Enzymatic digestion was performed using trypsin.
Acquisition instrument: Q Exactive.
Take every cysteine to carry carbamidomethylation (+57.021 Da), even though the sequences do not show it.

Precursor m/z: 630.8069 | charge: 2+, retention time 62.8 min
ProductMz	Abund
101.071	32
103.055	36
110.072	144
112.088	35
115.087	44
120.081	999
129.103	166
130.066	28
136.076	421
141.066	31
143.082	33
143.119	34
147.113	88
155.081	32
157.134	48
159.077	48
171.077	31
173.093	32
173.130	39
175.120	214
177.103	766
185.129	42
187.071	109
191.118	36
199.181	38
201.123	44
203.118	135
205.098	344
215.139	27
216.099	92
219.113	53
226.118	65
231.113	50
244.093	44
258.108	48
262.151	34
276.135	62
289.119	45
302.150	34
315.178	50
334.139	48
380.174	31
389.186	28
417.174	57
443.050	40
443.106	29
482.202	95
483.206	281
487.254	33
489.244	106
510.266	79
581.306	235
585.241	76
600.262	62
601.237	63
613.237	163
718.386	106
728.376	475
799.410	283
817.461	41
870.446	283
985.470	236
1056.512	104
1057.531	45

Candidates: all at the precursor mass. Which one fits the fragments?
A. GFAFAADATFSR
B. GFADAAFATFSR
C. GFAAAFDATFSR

The answer is B.

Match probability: 99%
What each peak is: 175.120 = y_1 +R; 262.151 = y_2 +S; 510.266 = y_4 +TF; 581.306 = y_5 +A; 728.376 = y_6 +F; 799.410 = y_7 +A; 870.446 = y_8 +A; 985.470 = y_9 +D; 1056.512 = y_10 +A; 205.098 = b_2 +GF; 276.135 = b_3 +A; 177.103 = a_2; 115.087 = int. AA-CO; 143.082 = int. AA; 155.081 = int. AT-H2O; 159.077 = int. AD-CO; 173.093 = int. AT; 187.071 = int. AD; 191.118 = int. FA-CO; 219.113 = int. FA; 258.108 = int. ADA; 334.139 = int. FAD; 112.088 = imm. R-NH3; 120.081 = imm. F